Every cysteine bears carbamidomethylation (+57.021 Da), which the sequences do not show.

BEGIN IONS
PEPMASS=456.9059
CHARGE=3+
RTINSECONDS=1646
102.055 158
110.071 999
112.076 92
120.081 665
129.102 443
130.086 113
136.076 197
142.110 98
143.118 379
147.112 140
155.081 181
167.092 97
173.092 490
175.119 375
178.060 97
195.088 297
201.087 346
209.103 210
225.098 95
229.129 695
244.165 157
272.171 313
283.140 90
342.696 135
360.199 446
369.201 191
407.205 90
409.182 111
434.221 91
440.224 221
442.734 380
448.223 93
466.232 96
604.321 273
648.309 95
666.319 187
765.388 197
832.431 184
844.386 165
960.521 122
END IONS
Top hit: AEAHKEVFPGQR, probability 99%
Modified residues: none
Chemical formula: C60H93N19O18
Theoretical neutral mass: 1367.6946 Da
Precursor mass error: +0.9 ppm
Intensity explained: 63%
Protein: Metaxin-1 (MTX1, Q13505)
Position in protein: 135-146
Neutral mass: 1367.696 Da
Order not shown by the fragments: A1-E2, A3-H4, G10-Q11
Assigned peaks: 175.119 is y1; 360.199 is y3; 229.129 is y4++; 604.321 is y5; 832.431 is y7; 960.521 is y8; 201.087 is b2; 409.182 is b4; 666.319 is b6; 765.388 is b7; 440.224 is y4-NH3; 648.309 is b6-H2O; 448.223 is b8-NH3++; 173.092 is a2; 155.081 is PG internal; 209.103 is AH internal; 283.140 is PGQ internal; 102.055 is imm(E); 110.071 is imm(H); 120.081 is imm(F)

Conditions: Origin (species): Homo sapiens. Part of the Human Proteome Project chromosome-centric effort to find missing proteins in ejaculated human spermatozoa. Sperm proteins were fractionated and analysed by shotgun LC-MS/MS, with candidate missing proteins validated by targeted LC-SRM and antibody-based methods. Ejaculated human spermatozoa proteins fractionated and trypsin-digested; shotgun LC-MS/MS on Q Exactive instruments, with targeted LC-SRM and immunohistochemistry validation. Conditions of this sample: material: ejaculated spermatozoa. Enzyme: trypsin. The peptide ions were fragmented by HCD.